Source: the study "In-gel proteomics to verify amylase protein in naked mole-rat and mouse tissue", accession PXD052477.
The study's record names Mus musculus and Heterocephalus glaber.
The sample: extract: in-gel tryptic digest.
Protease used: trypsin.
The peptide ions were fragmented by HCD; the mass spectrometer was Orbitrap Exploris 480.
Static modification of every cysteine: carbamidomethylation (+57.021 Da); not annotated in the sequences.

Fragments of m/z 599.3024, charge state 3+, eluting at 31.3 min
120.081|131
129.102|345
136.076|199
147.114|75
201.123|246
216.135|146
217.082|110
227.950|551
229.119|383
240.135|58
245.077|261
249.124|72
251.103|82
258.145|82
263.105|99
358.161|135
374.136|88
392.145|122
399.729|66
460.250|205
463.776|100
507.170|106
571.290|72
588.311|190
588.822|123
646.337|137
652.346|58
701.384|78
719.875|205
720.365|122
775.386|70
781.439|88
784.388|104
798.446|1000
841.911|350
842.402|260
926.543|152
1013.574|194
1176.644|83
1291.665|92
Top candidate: IDEFDYSKPIQGQQK
P(correct): 99%
Elemental formula: C80H122N20O27
Calculated monoisotopic mass: 1794.8788 Da
Error: +3.6 ppm
Bonds covered: 12 of 14
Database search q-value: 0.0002
Protein: Succinate dehydrogenase [ubiquinone] flavoprotein subunit, mitochondrial (Sdha, G5BPG8)
Protein positions: 602-616
Neutral mass: 1794.885 Da
Stretches of unproven order: G12-Q14
What each peak is: 120.081 = imm F, 129.102 = y1-H2O, 136.076 = imm Y, 147.114 = y1, 201.123 = a2, 216.135 = int. SK, 217.082 = int. DE-CO, 229.119 = b2, 245.077 = int. DE, 251.103 = int. YS, 258.145 = y2-NH3, 263.105 = int. FD, 358.161 = b3, 374.136 = int. DEF-H2O, 392.145 = int. DEF, 399.729 = y7 2+, 460.250 = y4, 463.776 = y8 2+, 507.170 = int. DEFD, 571.290 = y5-NH3, 588.311 = y5, 588.822 = y10 2+, 646.337 = y11 2+, 652.346 = int. PIQGQQ, 701.384 = y6, 719.875 = y12 2+, 775.386 = y13-H2O 2+, 784.388 = y13 2+, 798.446 = y7, 841.911 = y14 2+, 926.543 = y8, 1013.574 = y9, 1176.644 = y10, 1291.665 = y11